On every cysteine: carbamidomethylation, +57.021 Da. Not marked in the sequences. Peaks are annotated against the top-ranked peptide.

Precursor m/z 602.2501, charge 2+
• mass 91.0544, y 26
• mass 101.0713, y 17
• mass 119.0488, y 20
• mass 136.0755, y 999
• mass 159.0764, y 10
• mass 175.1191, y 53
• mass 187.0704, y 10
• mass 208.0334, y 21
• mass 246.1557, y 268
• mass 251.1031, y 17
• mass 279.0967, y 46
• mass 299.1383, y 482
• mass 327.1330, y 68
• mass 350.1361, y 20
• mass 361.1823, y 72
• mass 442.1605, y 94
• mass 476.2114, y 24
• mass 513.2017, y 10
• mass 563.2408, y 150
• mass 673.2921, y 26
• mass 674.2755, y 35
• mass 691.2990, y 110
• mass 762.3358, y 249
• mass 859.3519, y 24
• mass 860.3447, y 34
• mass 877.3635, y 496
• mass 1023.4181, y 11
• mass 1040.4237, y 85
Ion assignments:
175.1191 y1
246.1557 y2
361.1823 y3
476.2114 y4
563.2408 y5
691.2990 y6
762.3358 y7
877.3635 y8
1040.4237 y9
327.1330 b2
442.1605 b3
513.2017 b4
673.2921 y6-H2O
674.2755 y6-NH3
859.3519 y8-H2O
860.3447 y8-NH3
299.1383 a2
159.0764 internal DA-CO
187.0704 internal DA
251.1031 internal YD-CO
279.0967 internal YD
350.1361 internal YDA
101.0713 imm Q
136.0755 imm Y
Sequence: YYDAQSDDAR (99%)
PTMs: none | Molecular formula: C50H70N14O21 | Monoisotopic mass: 1202.4840 Da | Error: +1.4 ppm | Backbone bonds with an ion: 9 of 9 | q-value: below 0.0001 | From protein: Glycerol-3-phosphate dehydrogenase (RAM_04725, A0A9R0NRQ9) | Position in protein: 173-182 | Taxon: Amycolatopsis mediterranei | Stretches of unproven order: none

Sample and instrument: The sample was taken from Amycolatopsis mediterranei S699. Sample details: material: cells. The digesting enzyme was trypsin. Measured on Q Exactive.